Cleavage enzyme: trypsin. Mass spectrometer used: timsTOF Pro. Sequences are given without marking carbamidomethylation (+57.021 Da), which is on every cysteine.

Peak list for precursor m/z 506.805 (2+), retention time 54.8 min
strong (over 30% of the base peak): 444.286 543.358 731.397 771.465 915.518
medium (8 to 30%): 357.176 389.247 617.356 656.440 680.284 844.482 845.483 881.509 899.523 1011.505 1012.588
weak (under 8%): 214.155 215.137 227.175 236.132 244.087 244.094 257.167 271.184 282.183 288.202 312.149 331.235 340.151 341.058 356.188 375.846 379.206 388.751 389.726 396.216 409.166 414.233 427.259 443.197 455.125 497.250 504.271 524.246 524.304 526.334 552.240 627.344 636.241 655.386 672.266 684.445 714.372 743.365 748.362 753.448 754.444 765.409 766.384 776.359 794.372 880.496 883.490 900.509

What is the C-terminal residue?
R, that is, arginine.

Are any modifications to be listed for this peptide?
No, nothing to report.

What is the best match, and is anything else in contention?
IQDIVGVLR
Estimated confidence: high, 99%

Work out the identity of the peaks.
288.202 is y2, 444.286 is y4, 543.358 is y5, 656.440 is y6, 771.465 is y7, 899.523 is y8, 357.176 is b3, 427.259 is y4-NH3, 526.334 is y5-NH3, 753.448 is y7-H2O, 754.444 is y7-NH3, 881.509 is y8-H2O, 340.151 is b3-NH3, 214.155 is a2